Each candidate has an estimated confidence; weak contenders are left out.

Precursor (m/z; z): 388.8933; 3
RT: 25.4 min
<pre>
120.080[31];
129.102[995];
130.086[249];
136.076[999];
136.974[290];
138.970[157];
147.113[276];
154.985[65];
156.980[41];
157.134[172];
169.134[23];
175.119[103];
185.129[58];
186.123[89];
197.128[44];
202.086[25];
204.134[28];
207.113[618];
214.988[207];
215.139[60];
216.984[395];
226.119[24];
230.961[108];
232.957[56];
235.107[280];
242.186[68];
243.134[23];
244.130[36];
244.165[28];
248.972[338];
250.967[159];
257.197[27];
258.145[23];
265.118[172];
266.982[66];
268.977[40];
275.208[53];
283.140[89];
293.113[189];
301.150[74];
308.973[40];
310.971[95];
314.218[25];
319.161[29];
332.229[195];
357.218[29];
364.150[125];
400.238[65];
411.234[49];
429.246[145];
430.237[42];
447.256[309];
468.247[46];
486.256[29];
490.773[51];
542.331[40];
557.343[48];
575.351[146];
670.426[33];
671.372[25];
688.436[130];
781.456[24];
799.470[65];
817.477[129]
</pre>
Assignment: IAYEIKDGKK (confidence 99%)
Chemical formula: C53H89N13O16
Monoisotopic mass: 1163.6550 Da
Bond coverage: 8 of 9
From protein: Large ribosomal subunit protein uL24 (rplX, Q73PM1)
Species: Treponema denticola
Residues whose order the peaks leave open: I1-A2
Peaks accounted for:
129.102 → y1-H2O
130.086 → y1-NH3
136.076 → imm(Y)
147.113 → y1
157.134 → a2
185.129 → b2
257.197 → y2-H2O
275.208 → y2
301.150 → int. KDG
314.218 → y3-H2O
332.229 → y3
364.150 → int. AYE
400.238 → y7-H2O++
429.246 → y4-H2O
447.256 → y4
486.256 → int. EIKD
490.773 → y8++
557.343 → y5-H2O
575.351 → y5
670.426 → y6-H2O
688.436 → y6
799.470 → y7-H2O
817.477 → y7

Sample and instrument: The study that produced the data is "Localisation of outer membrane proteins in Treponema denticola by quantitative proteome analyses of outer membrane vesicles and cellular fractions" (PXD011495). Biological source: Treponema denticola ATCC 35405. The sample: strain: ATCC 35405. Digestion enzyme: trypsin. Spectrometer: Q Exactive.